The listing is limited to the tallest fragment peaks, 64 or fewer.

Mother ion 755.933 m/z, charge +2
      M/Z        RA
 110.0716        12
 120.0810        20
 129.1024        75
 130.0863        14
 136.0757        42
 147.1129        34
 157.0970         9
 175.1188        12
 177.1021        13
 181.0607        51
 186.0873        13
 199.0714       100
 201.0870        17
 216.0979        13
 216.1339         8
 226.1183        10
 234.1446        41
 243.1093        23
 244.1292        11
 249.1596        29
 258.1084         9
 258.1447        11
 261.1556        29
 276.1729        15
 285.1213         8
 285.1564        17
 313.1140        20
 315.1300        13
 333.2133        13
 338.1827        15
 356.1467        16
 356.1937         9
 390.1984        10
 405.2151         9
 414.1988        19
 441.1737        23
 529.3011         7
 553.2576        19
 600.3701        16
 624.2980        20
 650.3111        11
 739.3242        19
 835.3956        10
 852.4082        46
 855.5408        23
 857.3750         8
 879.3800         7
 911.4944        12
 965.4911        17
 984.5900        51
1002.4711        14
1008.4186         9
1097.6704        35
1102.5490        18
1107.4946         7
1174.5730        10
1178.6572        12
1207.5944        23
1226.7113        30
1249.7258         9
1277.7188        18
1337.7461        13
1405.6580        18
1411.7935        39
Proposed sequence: VGQEIEVRPGIVSK
Match confidence: confident, 99%
Next best: none in contention
Formula: C66H115N19O21
Bond coverage: 10 of 13
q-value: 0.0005
Measured neutral mass: 1509.851 Da
Order taken from the database: V7-R8, P9-I11
Matched peaks:
- 129.1024: a2
- 130.0863: y1-NH3
- 147.1129: y1
- 157.0970: b2
- 216.1339: y2-H2O
- 234.1446: y2
- 285.1564: b3
- 315.1300: internal-GQE
- 333.2133: y3
- 414.1988: b4
- 600.3701: y6
- 855.5408: y8
- 911.4944: b8
- 984.5900: y9
- 1097.6704: y10
- 1178.6572: b11
- 1226.7113: y11
- 1249.7258: a12
- 1277.7188: b12
- 1337.7461: y12-NH3
- 1411.7935: y13

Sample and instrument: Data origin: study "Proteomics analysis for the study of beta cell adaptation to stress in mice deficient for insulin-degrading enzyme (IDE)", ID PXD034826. The analysed material came from Mus musculus. Experimental condition: strain: NOD; material: pancreatic islets. Digest: trypsin. The peptides were measured on timsTOF. Fragment m/z values are singly charged equivalents where a charge could be assigned, and as recorded otherwise.